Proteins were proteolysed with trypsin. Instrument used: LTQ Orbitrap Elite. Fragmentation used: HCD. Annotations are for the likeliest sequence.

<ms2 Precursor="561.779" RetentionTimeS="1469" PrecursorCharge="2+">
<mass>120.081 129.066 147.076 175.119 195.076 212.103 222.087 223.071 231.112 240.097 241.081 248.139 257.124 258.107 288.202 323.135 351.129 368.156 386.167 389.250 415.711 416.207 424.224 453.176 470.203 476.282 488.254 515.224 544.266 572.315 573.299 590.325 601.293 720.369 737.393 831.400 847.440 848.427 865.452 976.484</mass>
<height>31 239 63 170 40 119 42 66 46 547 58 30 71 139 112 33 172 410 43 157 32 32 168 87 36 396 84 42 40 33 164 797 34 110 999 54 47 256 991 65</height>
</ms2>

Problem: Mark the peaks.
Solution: [(120.08, "imm(F)"), (175.12, "y1"), (240.10, "b2-H2O"), (241.08, "b2-NH3"), (257.12, "internal QQ"), (258.11, "b2"), (288.20, "y2"), (368.16, "b3-H2O"), (386.17, "b3"), (389.25, "y3"), (424.22, "y7-H2O²⁺"), (476.28, "y4"), (488.25, "y8-H2O²⁺"), (515.22, "b4-H2O"), (572.32, "y5-H2O"), (573.30, "y5-NH3"), (590.33, "y5"), (720.37, "y6-NH3"), (737.39, "y6"), (847.44, "y7-H2O"), (848.43, "y7-NH3"), (865.45, "y7"), (976.48, "y8-NH3")]

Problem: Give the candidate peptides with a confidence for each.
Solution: EQQFNSTIR - 99%

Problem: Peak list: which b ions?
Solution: b2 and b3.

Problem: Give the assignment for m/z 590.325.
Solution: The peak at m/z 590.325 is assigned to y5, which represents the last 5 residues (NSTIR), charge 1+.

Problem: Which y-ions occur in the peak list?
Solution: y1, y2, y3, y4, y5, y6 and y7.